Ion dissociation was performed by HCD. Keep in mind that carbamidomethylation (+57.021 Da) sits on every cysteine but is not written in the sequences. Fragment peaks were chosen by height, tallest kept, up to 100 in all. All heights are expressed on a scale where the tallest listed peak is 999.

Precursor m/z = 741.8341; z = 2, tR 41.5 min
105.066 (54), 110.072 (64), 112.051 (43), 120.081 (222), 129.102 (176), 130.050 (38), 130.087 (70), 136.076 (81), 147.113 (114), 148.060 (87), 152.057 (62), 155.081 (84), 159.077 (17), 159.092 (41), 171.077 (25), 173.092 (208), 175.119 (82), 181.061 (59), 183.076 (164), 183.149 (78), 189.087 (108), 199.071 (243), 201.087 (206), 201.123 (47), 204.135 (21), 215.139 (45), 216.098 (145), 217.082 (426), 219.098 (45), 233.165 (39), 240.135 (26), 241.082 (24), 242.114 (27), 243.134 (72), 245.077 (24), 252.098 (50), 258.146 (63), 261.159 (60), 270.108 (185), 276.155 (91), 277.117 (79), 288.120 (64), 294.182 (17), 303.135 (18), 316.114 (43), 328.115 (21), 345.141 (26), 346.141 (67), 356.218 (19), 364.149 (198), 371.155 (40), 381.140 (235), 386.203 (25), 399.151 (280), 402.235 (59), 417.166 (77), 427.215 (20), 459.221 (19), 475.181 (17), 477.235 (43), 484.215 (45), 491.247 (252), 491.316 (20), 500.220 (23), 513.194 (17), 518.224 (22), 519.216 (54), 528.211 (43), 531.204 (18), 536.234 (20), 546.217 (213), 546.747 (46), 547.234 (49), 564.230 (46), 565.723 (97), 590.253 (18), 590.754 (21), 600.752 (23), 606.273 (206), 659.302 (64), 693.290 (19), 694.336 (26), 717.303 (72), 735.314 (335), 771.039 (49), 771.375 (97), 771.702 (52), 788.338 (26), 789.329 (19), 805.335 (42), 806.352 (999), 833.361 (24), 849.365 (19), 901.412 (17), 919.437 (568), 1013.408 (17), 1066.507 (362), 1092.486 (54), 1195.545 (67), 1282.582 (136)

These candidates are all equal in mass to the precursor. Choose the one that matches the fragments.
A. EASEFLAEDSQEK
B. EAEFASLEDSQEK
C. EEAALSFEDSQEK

The answer is A. Matched b and y fragment ions: 14 for A, 7 for B and 5 for C.

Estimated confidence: 99%
Identified fragments: 120.081 is immonium F | 129.102 is y1-H2O | 130.087 is y1-NH3 | 147.113 is y1 | 159.077 is internal AS | 173.092 is a2 | 183.076 is b2-H2O | 189.087 is internal SE-CO | 199.071 is internal SE-H2O | 201.087 is b2 | 216.098 is internal SQ | 217.082 is internal SE | 233.165 is internal FL-CO | 245.077 is internal ED | 258.146 is y2-H2O | 261.159 is internal FL | 270.108 is b3-H2O | 276.155 is y2 | 277.117 is internal EF | 288.120 is b3 | 316.114 is internal AED | 345.141 is internal SQE | 346.141 is internal SEF-H2O | 364.149 is internal SEF | 386.203 is y3-H2O | 399.151 is b4-H2O | 417.166 is b4 | 477.235 is internal SEFL | 491.247 is y4 | 536.234 is a5 | 546.217 is b5-H2O | 564.230 is b5 | 606.273 is y5 | 659.302 is b6-H2O | 717.303 is y6-H2O | 735.314 is y6 | 788.338 is y7-H2O | 789.329 is y7-NH3 | 806.352 is y7 | 919.437 is y8 | 1066.507 is y9 | 1195.545 is y10 | 1282.582 is y11